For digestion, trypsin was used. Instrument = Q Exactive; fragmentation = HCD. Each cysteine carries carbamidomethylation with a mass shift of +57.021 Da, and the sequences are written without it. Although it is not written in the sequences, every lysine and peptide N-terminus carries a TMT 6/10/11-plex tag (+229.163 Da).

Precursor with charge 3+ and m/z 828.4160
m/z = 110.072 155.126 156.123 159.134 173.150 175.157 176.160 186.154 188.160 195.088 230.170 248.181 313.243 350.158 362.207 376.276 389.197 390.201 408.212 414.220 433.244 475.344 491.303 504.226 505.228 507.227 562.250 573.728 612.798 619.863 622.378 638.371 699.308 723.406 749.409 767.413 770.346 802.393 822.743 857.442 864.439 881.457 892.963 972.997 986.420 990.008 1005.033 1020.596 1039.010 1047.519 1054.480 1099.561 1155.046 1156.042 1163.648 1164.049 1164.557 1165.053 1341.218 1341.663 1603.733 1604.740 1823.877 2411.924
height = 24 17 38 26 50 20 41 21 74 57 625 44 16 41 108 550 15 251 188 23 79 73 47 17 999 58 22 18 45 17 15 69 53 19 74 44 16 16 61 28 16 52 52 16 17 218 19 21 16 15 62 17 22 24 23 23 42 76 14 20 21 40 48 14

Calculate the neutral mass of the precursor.
2482.226 Da, the result of (m/z minus 1.00728) times 3.

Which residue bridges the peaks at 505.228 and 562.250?
The gap equals 57.022 and corresponds to glycine (G), which has a residue mass of 57.021.

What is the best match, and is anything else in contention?
#1 CN[+0.9840]GHASECVKNEFDK, 99%

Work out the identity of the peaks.
110.072 [immonium H], 195.088 [int GH], 230.170 [cleaved tag], 350.158 [b4 2+], 362.207 [a1], 376.276 [y1], 390.201 [b1], 491.303 [y2], 505.228 [b2], 562.250 [b3], 573.728 [b8 2+], 619.863 [y6 2+], 638.371 [y3], 699.308 [b4], 749.409 [y8 2+], 767.413 [y4], 770.346 [b5], 822.743 [prec-NH3 3+], 857.442 [y10 2+], 864.439 [y5-NH3], 881.457 [y5], 892.963 [y11 2+], 986.420 [b7], 990.008 [y13 2+], 1039.010 [y14-NH3 2+], 1047.519 [y14 2+], 1054.480 [b14 2+]

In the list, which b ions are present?
b1, b2, b3, b4, b5, b7, b8 and b14.

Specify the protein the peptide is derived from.
Laminin subunit gamma-1 (Lamc1, P02468), residues 286 to 300.